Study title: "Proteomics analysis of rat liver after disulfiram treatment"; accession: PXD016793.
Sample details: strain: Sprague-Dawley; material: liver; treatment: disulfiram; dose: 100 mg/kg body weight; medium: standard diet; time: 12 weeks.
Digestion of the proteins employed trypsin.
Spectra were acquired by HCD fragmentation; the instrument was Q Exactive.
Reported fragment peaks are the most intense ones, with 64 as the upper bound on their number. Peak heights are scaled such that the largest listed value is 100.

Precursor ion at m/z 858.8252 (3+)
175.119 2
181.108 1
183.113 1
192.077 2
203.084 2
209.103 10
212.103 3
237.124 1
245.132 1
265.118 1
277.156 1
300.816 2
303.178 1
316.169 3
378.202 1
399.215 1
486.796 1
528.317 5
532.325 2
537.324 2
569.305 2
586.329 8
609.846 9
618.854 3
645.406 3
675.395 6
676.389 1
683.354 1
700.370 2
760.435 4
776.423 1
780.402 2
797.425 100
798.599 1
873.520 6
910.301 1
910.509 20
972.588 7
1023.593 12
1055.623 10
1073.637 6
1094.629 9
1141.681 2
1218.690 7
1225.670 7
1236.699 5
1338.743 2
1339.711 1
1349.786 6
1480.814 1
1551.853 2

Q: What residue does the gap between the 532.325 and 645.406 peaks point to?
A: Subtraction gives 113.081, which matches the residue mass of leucine or isoleucine (L/I) (113.084).

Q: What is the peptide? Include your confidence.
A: AHPLLIDIVTYLMALIPNPSVQR
Certainty: 99%

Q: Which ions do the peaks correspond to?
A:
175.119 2 y1
181.108 1 a2
183.113 1 n/a
192.077 2 n/a
203.084 2 internal MA
209.103 10 b2
212.103 3 internal PN
237.124 1 internal TY-CO
245.132 1 internal LM
265.118 1 internal TY
277.156 1 internal YL
300.816 2 n/a
303.178 1 y2
316.169 3 internal LMA
378.202 1 internal TYL
399.215 1 y7++
486.796 1 b9++
528.317 5 b10-H2O++
532.325 2 b5
537.324 2 b10++
569.305 2 y5-NH3
586.329 8 y5
609.846 9 b11-H2O++
618.854 3 b11++
645.406 3 b6
675.395 6 b12++
676.389 1 n/a
683.354 1 y6-NH3
700.370 2 y6
760.435 4 b7
776.423 1 b14++
780.402 2 y7-NH3
797.425 100 y7
798.599 1 n/a
873.520 6 b8
910.301 1 n/a
910.509 20 y8
972.588 7 b9
1023.593 12 y9
1055.623 10 b10-H2O
1073.637 6 b10
1094.629 9 y10
1141.681 2 n/a
1218.690 7 b11-H2O
1225.670 7 y11
1236.699 5 b11
1338.743 2 y12
1339.711 1 n/a
1349.786 6 b12
1480.814 1 b13
1551.853 2 b14

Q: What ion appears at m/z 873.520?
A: It is b8 at m/z 873.520: the first 8 residues (AHPLLIDI), charge 1+.

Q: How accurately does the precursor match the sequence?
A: Calculation gives m/z 858.8207, hence an error of +5.2 ppm.

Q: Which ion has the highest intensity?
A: Ion: y7. m/z: 797.425. Corresponds to the last 7 residues (PNPSVQR), charge 1+.

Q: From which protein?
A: Apolipoprotein B-100 (Apob, Q7TMA5), residues 390 to 412.